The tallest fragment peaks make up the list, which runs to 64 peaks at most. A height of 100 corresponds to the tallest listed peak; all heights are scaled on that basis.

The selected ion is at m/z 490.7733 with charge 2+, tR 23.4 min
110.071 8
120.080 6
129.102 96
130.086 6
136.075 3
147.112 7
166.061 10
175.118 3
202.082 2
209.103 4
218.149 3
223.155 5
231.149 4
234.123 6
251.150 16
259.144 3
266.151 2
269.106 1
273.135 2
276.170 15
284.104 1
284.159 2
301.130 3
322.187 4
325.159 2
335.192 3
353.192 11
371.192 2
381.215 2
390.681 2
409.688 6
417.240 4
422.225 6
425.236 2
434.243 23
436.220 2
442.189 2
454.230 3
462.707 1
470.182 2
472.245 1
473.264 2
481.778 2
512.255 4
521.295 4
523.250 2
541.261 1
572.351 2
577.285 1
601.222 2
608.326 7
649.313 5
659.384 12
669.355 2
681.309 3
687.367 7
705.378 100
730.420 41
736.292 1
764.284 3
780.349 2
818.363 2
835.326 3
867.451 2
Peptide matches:
1. FKPSVSTSK (high)
Molecular formula: C44H73N11O14; Theoretical neutral mass: 979.5338 Da; Intensity explained: 56%; Backbone bonds with an ion: 7 of 8; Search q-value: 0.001; Protein match: Electrogenic aspartate/glutamate antiporter SLC25A13, mitochondrial (SLC25A13, Q9UJS0); Residues: 661-669; Protein's organism: Homo sapiens; Termini: one end was not made by the enzyme; Order not fixed by the main ion series: T7-S8
Interpreted peaks:
* 705.38 = y7
* 129.10 = y1-H2O
* 276.17 = b2
* 353.19 = y7^2+
* 147.11 = y1
* 687.37 = y7-H2O
* 608.33 = y6
* 120.08 = imm(F)
* 422.23 = y4
* 130.09 = y1-NH3
* 417.24 = y8^2+
* 521.30 = y5
* 335.19 = y3
* 259.14 = b2-NH3
* 371.19 = int PSVS
* 266.15 = int PSV-H2O
* 284.16 = int PSV

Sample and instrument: Sample species: Homo sapiens. Recorded for this sample: material: retinal pigment epithelium, organelle-enriched fraction; clinical group: no AMD (Minnesota Grading System stage 1). enzyme=trypsin. The measurements were made on Orbitrap Fusion Lumos.